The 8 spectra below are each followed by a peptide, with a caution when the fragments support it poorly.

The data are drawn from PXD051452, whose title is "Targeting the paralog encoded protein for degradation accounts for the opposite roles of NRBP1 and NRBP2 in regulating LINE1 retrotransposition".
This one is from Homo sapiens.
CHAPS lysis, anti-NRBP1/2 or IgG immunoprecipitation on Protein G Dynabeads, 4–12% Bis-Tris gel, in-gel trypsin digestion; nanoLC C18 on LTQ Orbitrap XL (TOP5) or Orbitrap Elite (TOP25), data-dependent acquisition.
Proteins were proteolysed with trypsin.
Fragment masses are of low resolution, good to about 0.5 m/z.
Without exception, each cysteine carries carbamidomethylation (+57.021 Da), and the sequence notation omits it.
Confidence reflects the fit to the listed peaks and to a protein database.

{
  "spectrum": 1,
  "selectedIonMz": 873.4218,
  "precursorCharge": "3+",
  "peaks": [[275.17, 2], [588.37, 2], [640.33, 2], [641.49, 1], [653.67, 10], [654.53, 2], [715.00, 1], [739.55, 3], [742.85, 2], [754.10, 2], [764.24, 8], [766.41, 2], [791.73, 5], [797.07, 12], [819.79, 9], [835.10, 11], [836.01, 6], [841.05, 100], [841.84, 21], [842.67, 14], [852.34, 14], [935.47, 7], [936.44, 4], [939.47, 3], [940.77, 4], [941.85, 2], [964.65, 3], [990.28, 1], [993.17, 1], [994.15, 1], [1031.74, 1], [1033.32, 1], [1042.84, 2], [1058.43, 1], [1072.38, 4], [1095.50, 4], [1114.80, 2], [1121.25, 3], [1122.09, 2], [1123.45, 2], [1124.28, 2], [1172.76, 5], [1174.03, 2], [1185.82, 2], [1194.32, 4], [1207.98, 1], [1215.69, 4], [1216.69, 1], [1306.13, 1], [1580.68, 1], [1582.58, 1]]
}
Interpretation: TEM(+15.99)GTGSRVPGGS(+79.97)PLGVSLVYSDKK
Chance of being right: 90%
Error: -0.9 ppm
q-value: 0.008
Residues the ladder does not order: T1-E2, G4-V9, P10-S13, P14-L15, Y21-S22
Explained peaks:
841.05	precursor-H3PO4+++
852.34	y7
797.07	y23+++
835.10	b18-H3PO4++
653.67	y12++
764.24	y23-H3PO4+++
935.47	b9
791.73	b17-H3PO4++
1172.76	b23++
1095.50	y10
936.44	b9 iso1
1121.25	y22++
939.47	y8
739.55	y6
964.65	y19-H3PO4++
640.33	y5
1114.80	b22++
1580.68	b16
641.49	y5 iso1

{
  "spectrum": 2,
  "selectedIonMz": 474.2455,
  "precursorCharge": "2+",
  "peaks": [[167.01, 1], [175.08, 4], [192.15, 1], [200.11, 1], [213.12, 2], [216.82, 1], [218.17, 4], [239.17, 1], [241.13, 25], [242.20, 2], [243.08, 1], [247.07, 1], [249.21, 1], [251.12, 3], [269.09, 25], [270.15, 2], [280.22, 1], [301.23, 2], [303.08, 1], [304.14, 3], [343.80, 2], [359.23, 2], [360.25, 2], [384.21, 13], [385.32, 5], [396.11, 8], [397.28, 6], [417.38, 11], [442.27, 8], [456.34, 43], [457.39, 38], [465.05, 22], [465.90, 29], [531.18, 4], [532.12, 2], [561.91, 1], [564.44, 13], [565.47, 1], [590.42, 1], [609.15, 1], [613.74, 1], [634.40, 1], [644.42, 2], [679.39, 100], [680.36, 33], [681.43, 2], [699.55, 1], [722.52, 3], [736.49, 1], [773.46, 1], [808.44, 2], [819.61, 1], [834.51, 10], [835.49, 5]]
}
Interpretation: (+26.02)-IEDFLER
Chance of being right: 85%
Lower-ranked matches: something unlisted, probability 15%
Error: +0.5 ppm
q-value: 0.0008
Residues the ladder does not order: none
Explained peaks:
679.39	y5
680.36	y5 iso1
241.13	a2
269.09	b2
465.05	precursor-H2O++
564.44	y4
384.21	b3
417.38	y3
175.08	y1
531.18	b4
304.14	y2
251.12	b2-H2O
808.44	y6
532.12	b4 iso1
565.47	y4 iso1

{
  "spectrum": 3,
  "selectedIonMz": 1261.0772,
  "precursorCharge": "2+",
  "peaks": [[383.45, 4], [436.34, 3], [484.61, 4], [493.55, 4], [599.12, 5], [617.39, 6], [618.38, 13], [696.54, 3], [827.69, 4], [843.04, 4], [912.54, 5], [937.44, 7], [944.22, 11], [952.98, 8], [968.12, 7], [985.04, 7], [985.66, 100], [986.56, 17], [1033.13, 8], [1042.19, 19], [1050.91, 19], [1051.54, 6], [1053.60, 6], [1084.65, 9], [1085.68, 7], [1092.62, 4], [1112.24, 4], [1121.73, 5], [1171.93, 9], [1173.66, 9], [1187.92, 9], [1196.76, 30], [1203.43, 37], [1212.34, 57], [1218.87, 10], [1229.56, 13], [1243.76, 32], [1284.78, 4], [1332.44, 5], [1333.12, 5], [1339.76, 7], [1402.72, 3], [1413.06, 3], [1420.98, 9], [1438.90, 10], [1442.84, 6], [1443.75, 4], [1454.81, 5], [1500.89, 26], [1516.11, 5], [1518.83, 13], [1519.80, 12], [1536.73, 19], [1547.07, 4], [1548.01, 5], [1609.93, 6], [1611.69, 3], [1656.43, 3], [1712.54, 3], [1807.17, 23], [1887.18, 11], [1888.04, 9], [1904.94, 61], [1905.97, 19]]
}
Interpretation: SM(+15.99)VSPVPS(+79.97)PTGTISVPNSCPASPR
Chance of being right: 70%
Lower-ranked matches: SM(+15.99)VSPVPSPT(+79.97)GTISVPNSCPASPR, probability 5%; SM(+15.99)VSPVPSPTGT(+79.97)ISVPNSCPASPR, probability 5%; something unlisted, probability 20%
Same sequence; the site is what is uncertain.
Explained peaks under the best match:
985.66	y9
1904.94	y18
1212.34	precursor-H3PO4++
1807.17	y18-H3PO4
1042.19	y20-H2O++
1050.91	y20++
1536.73	b15
986.56	y9 iso1
1518.83	b15-H2O
1519.80	b15-H2O iso1
944.22	y18-H2O++
1438.90	b15-H3PO4
1084.65	y10
1171.93	y11
952.98	y18++
1085.68	y10 iso1
1339.76	b14-H3PO4
1051.54	a10
1442.84	y14
617.39	b6
1284.78	y12
1443.75	y14 iso1
696.54	b7-H2O

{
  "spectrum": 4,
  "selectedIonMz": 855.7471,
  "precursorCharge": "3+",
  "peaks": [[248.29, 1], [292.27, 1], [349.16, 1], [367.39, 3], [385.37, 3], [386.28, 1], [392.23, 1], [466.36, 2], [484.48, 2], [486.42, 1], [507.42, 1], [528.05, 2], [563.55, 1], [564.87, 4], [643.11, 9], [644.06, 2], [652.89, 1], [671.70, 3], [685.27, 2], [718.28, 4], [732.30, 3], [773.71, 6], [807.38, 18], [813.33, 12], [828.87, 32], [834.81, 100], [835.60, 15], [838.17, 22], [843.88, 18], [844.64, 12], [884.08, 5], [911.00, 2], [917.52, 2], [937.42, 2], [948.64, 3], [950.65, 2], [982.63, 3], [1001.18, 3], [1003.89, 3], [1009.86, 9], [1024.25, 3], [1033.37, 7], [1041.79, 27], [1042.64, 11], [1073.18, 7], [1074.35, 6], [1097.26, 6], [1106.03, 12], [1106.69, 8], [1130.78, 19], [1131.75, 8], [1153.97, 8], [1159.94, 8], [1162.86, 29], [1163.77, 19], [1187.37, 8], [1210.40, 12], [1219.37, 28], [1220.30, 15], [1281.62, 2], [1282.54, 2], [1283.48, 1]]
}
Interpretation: KLLEGEESRLESGM(+31.99)QNM(+15.99)SIHTK
Chance of being right: 80%
Lower-ranked matches: KLLEGEESRLESGM(+31.99)QNMSIH(+15.99)TK, probability 5%; something unlisted, probability 15%
Same sequence; the site is what is uncertain.
Explained peaks under the best match:
1162.86	y20++
1219.37	y21++
1041.79	y18++
807.38	b21+++ or y21-H2O+++
1210.40	b21++ or y21-H2O++
1106.03	y19++
813.33	y21+++
643.11	b11++
1159.94	b20++
884.08	y15++
732.30	y6
948.64	y16++
385.37	y3
466.36	b4-H2O
917.52	b16++
1281.62	y11

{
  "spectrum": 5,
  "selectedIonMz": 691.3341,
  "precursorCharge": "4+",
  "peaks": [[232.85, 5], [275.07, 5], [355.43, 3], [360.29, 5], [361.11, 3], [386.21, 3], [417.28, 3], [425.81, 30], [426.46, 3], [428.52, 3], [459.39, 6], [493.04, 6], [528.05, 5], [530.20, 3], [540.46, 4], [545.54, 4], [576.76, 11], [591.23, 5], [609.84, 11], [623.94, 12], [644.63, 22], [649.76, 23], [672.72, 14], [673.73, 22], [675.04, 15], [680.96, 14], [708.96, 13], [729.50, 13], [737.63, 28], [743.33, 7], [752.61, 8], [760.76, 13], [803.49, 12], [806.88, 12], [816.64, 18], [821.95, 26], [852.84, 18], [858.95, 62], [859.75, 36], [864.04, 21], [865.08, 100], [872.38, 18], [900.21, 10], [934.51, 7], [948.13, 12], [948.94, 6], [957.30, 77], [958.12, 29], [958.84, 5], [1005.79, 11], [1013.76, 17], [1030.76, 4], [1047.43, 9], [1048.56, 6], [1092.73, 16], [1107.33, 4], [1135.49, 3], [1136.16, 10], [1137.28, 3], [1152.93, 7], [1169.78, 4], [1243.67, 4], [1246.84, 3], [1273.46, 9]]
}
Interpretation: AVEEKIEW(+31.99)LESHQDADIEDFKAK
Chance of being right: 80%
Lower-ranked matches: something unlisted, probability 20%
Explained peaks:
865.08	y21+++
957.30	b16++
858.95	y21-H2O+++
425.81	y7++
821.95	y20+++
673.73	b11++
864.04	b14++
1013.76	b17++
708.96	y12++
948.13	b16-H2O++
1273.46	b21++
1047.43	y17++
752.61	y13++
743.33	y13-H2O++
591.23	y5-NH3
1135.49	b19++

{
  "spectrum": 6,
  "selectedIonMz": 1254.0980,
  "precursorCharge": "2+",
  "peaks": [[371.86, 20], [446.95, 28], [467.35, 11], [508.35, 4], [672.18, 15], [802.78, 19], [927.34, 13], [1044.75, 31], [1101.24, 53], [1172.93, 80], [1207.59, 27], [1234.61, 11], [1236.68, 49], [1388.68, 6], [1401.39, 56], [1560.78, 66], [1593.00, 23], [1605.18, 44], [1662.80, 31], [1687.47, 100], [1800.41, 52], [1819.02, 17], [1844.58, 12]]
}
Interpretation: DFSALESQLQDTQELLQE(+14.02)ENR
Chance of being right: 20%
Lower-ranked matches: DFSALESQLQDTQELLQEE(+14.02)NR, probability 20%; something unlisted, probability 60%
Same sequence; the site is what is uncertain.
Explained peaks under the best match:
1172.93	y9
1044.75	y8
1593.00	b14
802.78	y6
1819.02	b16
1234.61	b11
1388.68	y11

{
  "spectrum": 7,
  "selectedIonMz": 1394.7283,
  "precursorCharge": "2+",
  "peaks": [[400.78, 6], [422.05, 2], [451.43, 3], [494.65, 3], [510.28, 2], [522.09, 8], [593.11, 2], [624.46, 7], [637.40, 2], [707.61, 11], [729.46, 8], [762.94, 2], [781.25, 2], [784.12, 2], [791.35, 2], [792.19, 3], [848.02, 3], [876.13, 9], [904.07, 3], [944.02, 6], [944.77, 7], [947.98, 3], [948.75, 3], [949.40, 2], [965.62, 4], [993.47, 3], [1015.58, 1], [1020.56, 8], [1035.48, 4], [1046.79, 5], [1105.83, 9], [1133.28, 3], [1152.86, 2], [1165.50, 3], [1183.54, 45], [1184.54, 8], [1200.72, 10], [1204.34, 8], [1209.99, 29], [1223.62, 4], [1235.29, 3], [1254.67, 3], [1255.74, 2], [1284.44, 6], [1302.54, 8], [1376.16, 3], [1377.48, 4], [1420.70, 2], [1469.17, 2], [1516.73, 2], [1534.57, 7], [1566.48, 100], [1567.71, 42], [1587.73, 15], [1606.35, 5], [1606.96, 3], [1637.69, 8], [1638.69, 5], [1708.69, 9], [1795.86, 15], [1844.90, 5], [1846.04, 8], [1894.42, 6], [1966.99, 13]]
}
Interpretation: LASVPAGGAVAVSAAPGSAAPAAGSAPAAAE(+14.02)EK
Chance of being right: 20%
Lower-ranked matches: LASVPAGGAVAVSAAPGSAAPAAGSAPAAAEE(+14.02)K, probability 20%; something unlisted, probability 60%
Same sequence; the site is what is uncertain.
Explained peaks under the best match:
1566.48	y18
1183.54	y13
1209.99	y29++
1587.73	b20-H2O
1795.86	y21
1200.72	y29-H2O++
1708.69	y20
1302.54	y31++
1184.54	y13 iso1
729.46	y7
1637.69	y19
1534.57	b19
1638.69	y19 iso1
1844.90	b23
965.62	a12
993.47	b12
1165.50	y13-H2O
1254.67	y14
947.98	y22++
1516.73	b19-H2O
1255.74	y14 iso1

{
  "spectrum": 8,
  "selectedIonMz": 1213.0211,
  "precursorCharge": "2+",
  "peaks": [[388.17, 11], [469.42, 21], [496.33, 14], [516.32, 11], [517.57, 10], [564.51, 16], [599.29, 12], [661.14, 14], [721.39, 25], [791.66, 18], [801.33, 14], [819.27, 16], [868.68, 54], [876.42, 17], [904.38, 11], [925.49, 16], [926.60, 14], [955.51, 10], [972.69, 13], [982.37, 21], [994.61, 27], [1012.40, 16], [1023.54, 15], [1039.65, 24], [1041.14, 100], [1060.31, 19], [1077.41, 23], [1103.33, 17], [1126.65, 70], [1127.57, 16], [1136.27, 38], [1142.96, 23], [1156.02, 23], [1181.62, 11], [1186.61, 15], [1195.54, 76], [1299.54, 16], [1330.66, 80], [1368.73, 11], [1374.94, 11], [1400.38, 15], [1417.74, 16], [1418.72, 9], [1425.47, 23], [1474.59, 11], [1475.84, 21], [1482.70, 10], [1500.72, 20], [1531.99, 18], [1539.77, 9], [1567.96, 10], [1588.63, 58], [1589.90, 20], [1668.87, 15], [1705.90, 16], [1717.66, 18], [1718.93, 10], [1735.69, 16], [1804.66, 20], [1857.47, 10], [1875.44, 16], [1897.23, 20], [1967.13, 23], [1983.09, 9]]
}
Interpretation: none found